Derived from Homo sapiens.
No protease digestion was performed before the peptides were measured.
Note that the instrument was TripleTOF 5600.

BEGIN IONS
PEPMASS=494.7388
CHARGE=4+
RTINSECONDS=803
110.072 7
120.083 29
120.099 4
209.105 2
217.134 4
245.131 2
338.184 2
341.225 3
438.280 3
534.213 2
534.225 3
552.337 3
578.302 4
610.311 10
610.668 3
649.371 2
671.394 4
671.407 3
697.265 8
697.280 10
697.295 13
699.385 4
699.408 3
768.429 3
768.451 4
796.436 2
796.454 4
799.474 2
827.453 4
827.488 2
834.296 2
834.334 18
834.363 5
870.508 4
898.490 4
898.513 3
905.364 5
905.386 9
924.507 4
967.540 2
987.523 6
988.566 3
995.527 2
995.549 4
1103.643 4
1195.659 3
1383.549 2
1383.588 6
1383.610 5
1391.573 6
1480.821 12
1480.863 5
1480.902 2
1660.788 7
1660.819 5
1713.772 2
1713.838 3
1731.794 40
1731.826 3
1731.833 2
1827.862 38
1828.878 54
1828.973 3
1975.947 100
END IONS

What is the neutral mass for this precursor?
1974.926 Da, found by subtracting 1.00728 from the m/z and multiplying the difference by 4.

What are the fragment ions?
534.21  y4
697.28  y5
834.33  y6
905.36  y7
1391.57  y12
1660.79  y14
1731.83  y15
1828.88  y16
610.31  y16 3+
245.13  b2
796.45  b8
1713.84  b15
217.13  a2
768.45  a8
1975.95  prec
341.23  int ALR
438.28  int PALR
110.07  H immonium
120.08  F immonium

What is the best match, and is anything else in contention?
FPALRPGGFQAHYRDED (99%)

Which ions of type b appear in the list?
b2, b8 and b15.

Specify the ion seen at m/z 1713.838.
That peak, m/z 1713.838, is b15: the first 15 residues (FPALRPGGFQAHYRD), charge 1+.

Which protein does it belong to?
Sequestosome-1 (SQSTM1, Q13501), residues 55 to 71.